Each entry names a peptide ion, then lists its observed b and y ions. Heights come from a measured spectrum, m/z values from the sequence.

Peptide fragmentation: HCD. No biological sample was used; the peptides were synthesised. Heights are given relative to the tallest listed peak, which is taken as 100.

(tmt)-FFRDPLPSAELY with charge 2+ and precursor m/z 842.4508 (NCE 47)
182.081 42 y1+
295.165 11 y2+
377.239 100 b1+
503.290 36 b6++
524.307 61 b2+
551.816 25 b7++
595.332 44 b8++
630.851 11 b9++
680.408 36 b3+
695.372 6 b10++
795.435 58 b4+
892.488 6 b5+
1005.572 22 b6+
1102.625 3 b7+
1189.657 8 b8+
1389.736 3 b10+

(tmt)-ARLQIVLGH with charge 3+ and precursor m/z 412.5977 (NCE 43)
156.077 100 y1+
213.098 30 y2+
229.158 14 b2++
285.700 5 b3++
301.207 8 b1+
326.182 6 y3+
349.729 59 b4++
406.271 21 b5++
425.251 2 y4+
455.805 14 b6++
457.308 4 b2+
512.347 2 b7++
570.393 18 b3+
698.451 19 b4+
811.535 12 b5+
910.604 4 b6+

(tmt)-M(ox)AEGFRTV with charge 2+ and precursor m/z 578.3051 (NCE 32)
118.086 11 y1+
219.134 67 y2+
375.235 6 y3+
377.206 33 b1+
448.243 10 b2+
469.242 100 b6++
519.766 33 b7++
522.303 3 y4+
577.285 36 b3+
579.325 74 y5+
634.307 15 b4+
708.367 10 y6+
779.405 32 y7+
781.375 10 b5+
937.476 21 b6+

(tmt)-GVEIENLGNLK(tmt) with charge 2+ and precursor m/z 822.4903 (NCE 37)
287.192 35 b1+
376.276 65 y1+
386.260 36 b2+
387.258 2 y5++
489.360 26 y2+
515.303 100 b3+
603.403 18 y3+
628.387 35 b4+
660.424 53 y4+
757.429 56 b5+
773.508 24 y5+
871.472 60 b6+
887.551 27 y6+
984.556 27 b7+
1016.594 27 y7+
1041.578 16 b8+
1129.678 17 y8+
1155.621 28 b9+
1258.720 13 y9+
1268.705 11 b10+
1357.789 5 y10+

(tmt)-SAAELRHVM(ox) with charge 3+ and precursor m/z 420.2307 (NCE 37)
166.053 31 y1+
265.122 5 y2+
317.202 14 b1+
336.187 2 y5++
388.239 37 b2+
402.181 2 y3+
429.256 100 b6++
459.276 39 b3+
497.785 31 b7++
547.319 3 b8++
558.282 3 y4+
588.319 51 b4+
671.366 2 y5+
701.403 17 b5+
800.408 1 y6+
857.504 10 b6+

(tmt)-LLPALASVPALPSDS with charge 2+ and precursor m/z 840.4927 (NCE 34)
221.077 2 y2+
308.109 4 y3+
343.254 7 b1+
405.162 100 y4+
456.338 24 b2+
518.246 9 y5+
624.428 13 b4+
686.336 12 y7+
737.512 14 b5+
808.549 14 b6+
895.581 27 b7+
994.650 33 b8+
1162.740 11 b10+
1275.824 11 b11+

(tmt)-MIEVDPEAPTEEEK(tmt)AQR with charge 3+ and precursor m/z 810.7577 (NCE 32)
175.119 15 y1+
303.178 3 y2+
361.211 39 b1+
366.240 7 y4++
374.215 4 y3+
430.761 7 y5++
474.295 24 b2+
495.283 6 y6++
559.804 3 y7++
603.337 52 b3+
658.854 21 y9++
694.373 19 y10++
702.406 20 b4+
807.420 36 y12++
817.433 100 b5+
860.515 6 y5+
914.485 3 b6+
989.558 9 y6+
1043.528 9 b7+
1114.565 5 b8+
1118.600 6 y7+
1219.648 6 y8+
1316.701 29 y9+
1387.738 9 y10+
1441.708 3 b11+
1613.833 13 y12+

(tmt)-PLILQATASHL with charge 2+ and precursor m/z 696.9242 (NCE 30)
269.161 100 y2+
356.193 48 y3+
427.230 16 y4+
440.307 16 b2+
528.278 11 y5+
553.391 34 b3+
599.315 6 y6+
631.377 53 b10++
666.475 33 b4+
794.534 32 b5+
840.457 7 y8+
865.571 32 b6+
953.541 6 y9+
966.619 28 b7+
1037.656 33 b8+
1124.688 81 b9+

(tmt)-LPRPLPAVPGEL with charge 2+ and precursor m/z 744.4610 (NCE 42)
132.102 18 y1+
261.145 9 y2+
318.166 16 y3+
343.254 76 b1+
415.219 88 y4+
440.307 4 b2+
452.303 31 b6++
487.821 100 b7++
514.287 3 y5+
537.355 29 b8++
585.882 6 b9++
596.408 15 b3+
614.392 10 b10++
678.914 5 b11++
682.377 2 y7+
693.461 1 b4+
806.545 5 b5+
903.598 2 b6+
974.635 41 b7+
1073.703 20 b8+
1145.668 18 y11+
1227.777 2 b10+

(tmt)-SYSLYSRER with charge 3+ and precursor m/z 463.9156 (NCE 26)
175.119 81 y1+
274.151 11 y4++
304.162 12 y2+
355.683 14 y5++
480.266 22 b2+
537.272 11 y8++
543.793 24 b7++
547.295 19 y4+
567.298 100 b3+
608.314 92 b8++
680.382 89 b4+
710.358 11 y5+
843.445 10 b5+

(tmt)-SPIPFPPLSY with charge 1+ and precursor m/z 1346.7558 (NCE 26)
317.202 6 b1+
479.250 1 y4+
527.339 59 b3+
576.303 78 y5+
624.392 3 b4+
723.371 1 y6+
771.460 100 b5+
820.424 41 y7+
868.513 7 b6+
933.508 1 y8+
1030.561 26 y9+
1078.650 12 b8+
1165.682 14 b9+

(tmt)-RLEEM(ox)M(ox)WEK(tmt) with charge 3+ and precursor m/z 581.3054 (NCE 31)
193.639 5 b1++
250.181 3 b2++
314.703 31 b3++
346.202 8 y3++
376.276 73 y1+
379.224 58 b4++
419.720 7 y4++
452.742 31 b5++
493.238 2 y5++
505.318 100 y2+
526.259 30 b6++
619.299 9 b7++
628.398 4 b3+
683.820 16 b8++
691.398 78 y3+
757.441 12 b4+
838.433 13 y4+
904.476 7 b5+
985.468 7 y5+
1051.511 6 b6+
1114.511 4 y6+
1366.633 3 b8+

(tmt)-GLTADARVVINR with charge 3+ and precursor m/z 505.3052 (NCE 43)
175.119 26 y1+
287.192 10 b1+
289.162 5 y2+
378.746 2 y6++
400.276 13 b2+
402.246 13 y3+
414.264 100 y7++
457.766 11 b7++
471.778 1 y8++
501.323 29 b3+
507.296 5 y9++
556.835 6 b9++
557.820 2 y10++
572.361 8 b4+
600.383 20 y5+
613.377 2 b10++
614.362 1 y11++
670.398 2 b11++
687.387 37 b5+
758.425 2 b6+